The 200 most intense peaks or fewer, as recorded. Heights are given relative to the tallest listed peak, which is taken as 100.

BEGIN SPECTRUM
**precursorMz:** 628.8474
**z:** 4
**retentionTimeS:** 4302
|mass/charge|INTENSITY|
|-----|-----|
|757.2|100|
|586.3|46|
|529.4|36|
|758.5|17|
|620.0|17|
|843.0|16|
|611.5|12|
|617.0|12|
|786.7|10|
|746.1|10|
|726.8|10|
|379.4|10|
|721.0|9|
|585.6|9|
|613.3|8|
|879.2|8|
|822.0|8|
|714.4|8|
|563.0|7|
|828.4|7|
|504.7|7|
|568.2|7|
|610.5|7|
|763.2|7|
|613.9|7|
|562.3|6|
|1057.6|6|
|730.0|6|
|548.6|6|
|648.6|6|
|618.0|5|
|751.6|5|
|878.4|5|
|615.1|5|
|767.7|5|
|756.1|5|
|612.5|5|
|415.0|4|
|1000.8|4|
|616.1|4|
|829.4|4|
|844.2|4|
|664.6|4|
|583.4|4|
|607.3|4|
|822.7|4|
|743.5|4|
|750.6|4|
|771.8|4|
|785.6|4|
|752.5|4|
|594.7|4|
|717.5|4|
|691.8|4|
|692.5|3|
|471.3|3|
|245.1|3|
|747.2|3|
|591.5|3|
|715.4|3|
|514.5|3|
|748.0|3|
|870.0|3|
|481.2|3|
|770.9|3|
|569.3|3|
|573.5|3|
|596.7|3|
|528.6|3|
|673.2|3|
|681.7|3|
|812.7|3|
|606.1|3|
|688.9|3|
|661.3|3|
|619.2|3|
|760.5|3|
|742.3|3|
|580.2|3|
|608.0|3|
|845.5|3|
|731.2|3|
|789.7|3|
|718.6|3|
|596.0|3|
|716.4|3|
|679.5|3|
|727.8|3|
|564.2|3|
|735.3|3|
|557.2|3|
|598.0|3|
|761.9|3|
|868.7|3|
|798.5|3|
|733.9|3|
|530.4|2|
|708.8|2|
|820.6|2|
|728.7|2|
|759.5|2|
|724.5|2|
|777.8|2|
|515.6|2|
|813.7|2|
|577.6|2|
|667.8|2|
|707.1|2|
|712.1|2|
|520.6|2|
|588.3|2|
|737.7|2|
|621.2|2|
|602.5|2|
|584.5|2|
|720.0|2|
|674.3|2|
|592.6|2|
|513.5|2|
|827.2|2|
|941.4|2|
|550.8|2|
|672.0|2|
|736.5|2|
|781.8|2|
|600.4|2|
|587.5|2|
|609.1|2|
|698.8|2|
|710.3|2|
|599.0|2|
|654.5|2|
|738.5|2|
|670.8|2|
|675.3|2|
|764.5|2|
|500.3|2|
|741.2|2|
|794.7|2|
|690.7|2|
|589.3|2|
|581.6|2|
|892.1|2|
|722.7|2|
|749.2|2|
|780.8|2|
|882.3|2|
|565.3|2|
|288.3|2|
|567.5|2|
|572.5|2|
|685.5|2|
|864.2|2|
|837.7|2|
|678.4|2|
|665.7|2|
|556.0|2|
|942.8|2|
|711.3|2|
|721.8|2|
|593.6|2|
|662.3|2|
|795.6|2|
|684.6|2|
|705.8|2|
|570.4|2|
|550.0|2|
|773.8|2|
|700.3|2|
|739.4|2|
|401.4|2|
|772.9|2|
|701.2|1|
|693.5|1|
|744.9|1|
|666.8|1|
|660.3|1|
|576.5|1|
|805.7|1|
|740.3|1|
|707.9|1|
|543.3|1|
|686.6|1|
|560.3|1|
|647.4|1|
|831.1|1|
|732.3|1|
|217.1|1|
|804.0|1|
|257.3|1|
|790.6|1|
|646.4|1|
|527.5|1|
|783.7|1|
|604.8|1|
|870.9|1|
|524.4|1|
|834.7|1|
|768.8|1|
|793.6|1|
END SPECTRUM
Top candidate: LMPVKQEVDMSSLILAPM[Oxidation]PGVLK
Posterior probability: 95%
Alternatives: LMPVKQEVDMSSLILAPMP[Oxidation]GVLK, probability 5%
Mods: oxidation on M18; Chemical formula: C112H194N26O32S3; Theoretical neutral mass: 2511.3515 Da; Precursor mass error: +3.6 ppm; Share of listed intensity explained: 25%; Bond coverage: 5 of 22; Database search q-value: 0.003
Matched peaks (best match): [(379.4, "y7^2+"), (828.4, "y8"), (245.1, "b2"), (586.3, "b10^2+"), (786.7, "b14^2+"), (843.0, "b15^2+"), (721.0, "b13-18^2+"), (757.2, "y7 or y21^3+"), (829.4, "y8 iso1")]

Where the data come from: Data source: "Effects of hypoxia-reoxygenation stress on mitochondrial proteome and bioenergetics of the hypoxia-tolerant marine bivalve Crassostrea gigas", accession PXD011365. Sample source (organism): Magallana gigas. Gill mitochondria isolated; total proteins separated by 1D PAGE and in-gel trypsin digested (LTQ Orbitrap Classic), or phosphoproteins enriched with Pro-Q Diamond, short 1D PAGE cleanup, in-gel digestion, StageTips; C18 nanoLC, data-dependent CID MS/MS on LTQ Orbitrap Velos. Recorded for this sample: material: gill mitochondria. Proteins were proteolysed with trypsin. Fragmentation method: CID. The fragment scans are low resolution (about ±0.5 m/z).